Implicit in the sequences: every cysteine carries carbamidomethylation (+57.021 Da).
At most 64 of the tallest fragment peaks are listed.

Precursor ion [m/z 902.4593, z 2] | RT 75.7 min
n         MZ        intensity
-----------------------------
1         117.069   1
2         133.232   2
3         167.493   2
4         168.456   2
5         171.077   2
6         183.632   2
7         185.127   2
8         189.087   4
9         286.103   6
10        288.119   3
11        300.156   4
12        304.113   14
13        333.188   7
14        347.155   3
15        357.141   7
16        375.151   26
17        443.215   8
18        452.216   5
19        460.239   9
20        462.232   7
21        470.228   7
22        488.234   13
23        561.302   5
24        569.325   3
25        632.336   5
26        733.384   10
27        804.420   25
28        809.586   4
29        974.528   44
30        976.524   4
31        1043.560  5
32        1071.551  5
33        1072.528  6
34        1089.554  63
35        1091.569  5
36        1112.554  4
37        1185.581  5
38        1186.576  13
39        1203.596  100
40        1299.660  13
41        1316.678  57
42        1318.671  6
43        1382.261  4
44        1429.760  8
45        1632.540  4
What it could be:
  STDALLNN[Deamidated]AVATAVETGR	very high
Formula: C74H126N22O30
Calculated monoisotopic mass: 1802.9010 Da
Intensity explained: 88%
Bonds covered: 13 of 17
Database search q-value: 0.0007
Organism: Staphylococcus aureus
Measured neutral mass: 1802.904 Da
Peak annotations: b2-H2O = 171.077 | int AL = 185.127 | b2 = 189.087 | b3-H2O = 286.103 | int TDA = 288.119 | int DAL = 300.156 | b3 = 304.113 | y3 = 333.188 | a4 = 347.155 | b4-H2O = 357.141 | b4 = 375.151 | a5 = 460.239 | y4 = 462.232 | b5-H2O = 470.228 | b5 = 488.234 | y5 = 561.302 | y6 = 632.336 | y7 = 733.384 | y8 = 804.420 | y10 = 974.528 | y11-NH3 = 1072.528 | y11 = 1089.554 | y12-H2O = 1185.581 | y12-NH3 = 1186.576 | y12 = 1203.596 | y13-NH3 = 1299.660 | y13 = 1316.678 | y14 = 1429.760

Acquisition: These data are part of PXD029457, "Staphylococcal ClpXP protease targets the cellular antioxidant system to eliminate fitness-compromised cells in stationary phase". Sample from Staphylococcus aureus. Digested with trypsin. Data were collected on Orbitrap Fusion Lumos.